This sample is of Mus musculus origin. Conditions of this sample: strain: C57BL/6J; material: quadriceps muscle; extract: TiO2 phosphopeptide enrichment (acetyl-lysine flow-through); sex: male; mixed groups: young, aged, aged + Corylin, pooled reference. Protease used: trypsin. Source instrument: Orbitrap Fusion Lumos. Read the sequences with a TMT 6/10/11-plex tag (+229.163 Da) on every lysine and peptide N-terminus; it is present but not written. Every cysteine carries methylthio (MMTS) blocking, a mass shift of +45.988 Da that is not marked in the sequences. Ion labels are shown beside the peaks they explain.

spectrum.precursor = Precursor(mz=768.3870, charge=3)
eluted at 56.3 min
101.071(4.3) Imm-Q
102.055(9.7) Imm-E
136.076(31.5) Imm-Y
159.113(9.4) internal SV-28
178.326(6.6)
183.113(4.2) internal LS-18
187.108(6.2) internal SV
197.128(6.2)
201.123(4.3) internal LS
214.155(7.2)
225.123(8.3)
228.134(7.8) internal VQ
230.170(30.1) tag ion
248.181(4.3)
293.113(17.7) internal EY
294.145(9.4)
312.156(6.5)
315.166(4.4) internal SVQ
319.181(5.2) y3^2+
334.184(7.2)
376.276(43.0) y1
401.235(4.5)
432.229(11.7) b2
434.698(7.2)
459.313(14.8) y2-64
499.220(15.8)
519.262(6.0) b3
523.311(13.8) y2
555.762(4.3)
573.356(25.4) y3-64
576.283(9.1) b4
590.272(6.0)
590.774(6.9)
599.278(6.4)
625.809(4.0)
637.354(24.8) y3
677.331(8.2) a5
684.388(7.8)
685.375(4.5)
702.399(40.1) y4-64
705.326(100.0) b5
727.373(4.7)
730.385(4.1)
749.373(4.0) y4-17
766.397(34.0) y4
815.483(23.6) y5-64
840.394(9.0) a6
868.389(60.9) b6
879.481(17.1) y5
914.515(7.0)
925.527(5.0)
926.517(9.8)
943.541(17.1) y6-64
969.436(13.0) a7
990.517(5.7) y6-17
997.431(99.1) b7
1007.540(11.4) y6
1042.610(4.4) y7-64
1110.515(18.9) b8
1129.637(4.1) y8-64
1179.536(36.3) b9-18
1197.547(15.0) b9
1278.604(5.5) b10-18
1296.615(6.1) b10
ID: SDSGEYELSVQIENM(+15.99)K
Match confidence: 0.99
Modified residues: oxidation on M15
Formula: C92[13C]8H161N21[15N]2O36S
Protein match: Myosin-binding protein C, fast-type (Mybpc2, Q5XKE0)
Organism: Mus musculus